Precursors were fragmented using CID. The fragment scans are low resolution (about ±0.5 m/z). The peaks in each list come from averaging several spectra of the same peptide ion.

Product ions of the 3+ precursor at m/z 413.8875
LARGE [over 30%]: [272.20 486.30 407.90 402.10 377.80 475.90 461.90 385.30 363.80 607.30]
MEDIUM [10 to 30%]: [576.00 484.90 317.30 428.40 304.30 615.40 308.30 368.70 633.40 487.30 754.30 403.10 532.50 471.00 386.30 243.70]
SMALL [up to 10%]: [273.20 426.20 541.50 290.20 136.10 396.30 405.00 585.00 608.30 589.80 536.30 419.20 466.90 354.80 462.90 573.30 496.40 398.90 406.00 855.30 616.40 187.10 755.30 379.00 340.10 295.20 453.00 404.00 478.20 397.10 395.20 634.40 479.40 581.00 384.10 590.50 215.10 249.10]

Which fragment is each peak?
y2: 272.20
y4: 486.30
prec-18^3: 407.90
b6^2: 377.80
b8-18^2: 475.90
y3: 385.30
b5: 607.30
y9-18^2: 576.00
b8^2: 484.90
y5^2: 317.30
b7^2: 428.40
b5^2: 304.30
y5-18: 615.40
y5-18^2: 308.30
b6-18^2: 368.70
y5: 633.40
y4+i: 487.30
b6: 754.30
y8-18^2: 532.50
y3+i: 386.30
y4^2: 243.70
y8^2: 541.50
imm. Y: 136.10
y9^2: 585.00
b5+i: 608.30
b6+i: 755.30
b5-18^2: 295.20
b4: 478.20
y5+i: 634.40

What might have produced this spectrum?
* ASRYEFTLPR, 99%

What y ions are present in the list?
y2, y3, y4, y5, y8 and y9.

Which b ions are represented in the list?
b4, b5, b6, b7 and b8.